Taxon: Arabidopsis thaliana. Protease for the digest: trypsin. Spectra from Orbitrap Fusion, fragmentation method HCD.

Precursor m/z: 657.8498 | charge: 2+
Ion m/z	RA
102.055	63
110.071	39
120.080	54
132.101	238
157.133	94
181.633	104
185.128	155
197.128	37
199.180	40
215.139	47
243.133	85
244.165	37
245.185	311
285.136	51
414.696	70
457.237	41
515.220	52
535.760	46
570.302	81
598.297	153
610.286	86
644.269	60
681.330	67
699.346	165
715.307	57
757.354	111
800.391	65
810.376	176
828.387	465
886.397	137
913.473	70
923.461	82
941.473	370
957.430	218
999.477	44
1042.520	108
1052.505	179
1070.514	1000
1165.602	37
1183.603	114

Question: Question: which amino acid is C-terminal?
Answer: Leucine or isoleucine (L/I)

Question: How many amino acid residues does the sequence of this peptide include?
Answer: Residues: 11.

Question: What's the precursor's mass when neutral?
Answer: Neutral mass = 2 × (m/z − 1.00728) = 1313.685 Da.

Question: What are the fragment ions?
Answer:
mz,ion
102.055,imm. E
110.071,imm. H
120.080,imm. F
132.101,y1
157.133,a2
185.128,b2
215.139,internal-EL-28
243.133,internal-EL
245.185,y2
285.136,internal-FH
414.696,b7^2+
535.760,b9^2+
570.302,a5
598.297,b5
681.330,b6-18
699.346,b6
800.391,a7
810.376,b7-18
828.387,b7
913.473,a8
923.461,b8-18
941.473,b8
1042.520,a9
1052.505,b9-18
1070.514,b9
1183.603,b10

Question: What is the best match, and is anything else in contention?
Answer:
1. IAEFHTELELL 99%

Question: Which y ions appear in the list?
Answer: y1 and y2.

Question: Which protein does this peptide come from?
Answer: 26S proteasome non-ATPase regulatory subunit 8 homolog A (RPN12A, Q9SGW3), residues 122 to 132 (not unique: other genes encoding it, 1).